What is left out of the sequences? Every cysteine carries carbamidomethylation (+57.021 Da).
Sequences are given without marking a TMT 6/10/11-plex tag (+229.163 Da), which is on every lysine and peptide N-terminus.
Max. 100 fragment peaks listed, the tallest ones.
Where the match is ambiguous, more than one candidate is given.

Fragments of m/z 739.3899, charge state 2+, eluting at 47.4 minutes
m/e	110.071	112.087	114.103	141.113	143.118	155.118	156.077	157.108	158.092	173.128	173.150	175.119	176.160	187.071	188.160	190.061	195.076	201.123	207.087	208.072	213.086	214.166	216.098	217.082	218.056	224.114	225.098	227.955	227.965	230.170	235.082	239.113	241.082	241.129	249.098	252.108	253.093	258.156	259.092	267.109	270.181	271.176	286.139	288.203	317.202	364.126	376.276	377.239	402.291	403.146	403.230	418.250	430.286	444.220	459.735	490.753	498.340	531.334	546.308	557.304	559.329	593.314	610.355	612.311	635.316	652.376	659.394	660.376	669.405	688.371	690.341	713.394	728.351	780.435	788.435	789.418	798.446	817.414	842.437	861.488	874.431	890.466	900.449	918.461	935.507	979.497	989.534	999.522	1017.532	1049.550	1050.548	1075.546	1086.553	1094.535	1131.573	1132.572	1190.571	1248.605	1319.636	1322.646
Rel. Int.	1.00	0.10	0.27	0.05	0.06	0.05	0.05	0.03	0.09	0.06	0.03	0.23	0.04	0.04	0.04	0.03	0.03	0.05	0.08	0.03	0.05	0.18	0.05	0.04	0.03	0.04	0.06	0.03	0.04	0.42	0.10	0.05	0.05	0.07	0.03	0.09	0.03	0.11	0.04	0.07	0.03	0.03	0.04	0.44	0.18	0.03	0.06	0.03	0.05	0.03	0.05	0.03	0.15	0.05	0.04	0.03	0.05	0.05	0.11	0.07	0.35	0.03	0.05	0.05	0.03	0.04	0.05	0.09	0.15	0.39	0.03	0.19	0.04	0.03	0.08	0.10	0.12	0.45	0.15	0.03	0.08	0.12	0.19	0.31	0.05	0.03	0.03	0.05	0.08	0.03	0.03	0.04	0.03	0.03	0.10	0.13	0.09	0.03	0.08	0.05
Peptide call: STQLETADDLR (near certain, 99%)
Mods: only the fixed ones; Molecular formula: C58[13C]4H105N16[15N]O24; Mass error: +2.0 ppm; Share of listed intensity explained: 21%; Bond coverage: 8 of 10; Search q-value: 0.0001; Protein: WD repeat domain 62, isoform G (Wdr62, M9PB01); Position in protein: 880-890; Organism: Drosophila melanogaster; Order taken from the database: T6-D8
Peak annotations:
- 112.087: imm R-17
- 157.108: y(1)-18
- 158.092: y(1)-17
- 175.119: y(1)
- 230.170: cleaved tag
- 271.176: y(2)-17
- 288.203: y(2)
- 317.202: b(1)
- 403.230: y(3)
- 418.250: b(2)
- 546.308: b(3)
- 659.394: b(4)
- 690.341: y(6)
- 788.435: b(5)
- 1075.546: b(8)
- 1190.571: b(9)

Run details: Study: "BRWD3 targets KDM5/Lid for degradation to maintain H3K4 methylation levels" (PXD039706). organism=Drosophila melanogaster. Experimental condition: material: embryos; time: 18-24 h after egg laying; extract: anti-HA immunoprecipitation; mixed conditions: BRWD3-HA IP and Oregon-R control IP, 3 replicates each. The peptides come from proteins digested with trypsin. Fragment spectra were generated by HCD and measured on Orbitrap Fusion.